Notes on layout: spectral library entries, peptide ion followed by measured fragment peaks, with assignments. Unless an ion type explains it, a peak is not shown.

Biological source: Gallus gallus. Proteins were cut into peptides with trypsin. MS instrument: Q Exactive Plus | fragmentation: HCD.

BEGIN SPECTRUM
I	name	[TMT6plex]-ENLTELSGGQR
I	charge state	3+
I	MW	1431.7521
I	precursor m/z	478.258
101.07|7% = Imm-Q
102.06|21% = Imm-E
112.09|7% = Imm-R-NH3
158.09|14% = y1-NH3
175.12|47% = y1
230.17|100% = cleaved tag
331.22|8% = a1
359.21|17% = b1
417.22|17% = y4
473.25|34% = b2
504.25|34% = y5
558.35|9% = a3
586.34|17% = b3
617.34|15% = y6
669.37|12% = b4-H2O
687.38|7% = b4
746.37|10% = y7
816.43|22% = b5
END SPECTRUM
ID confidence: 99%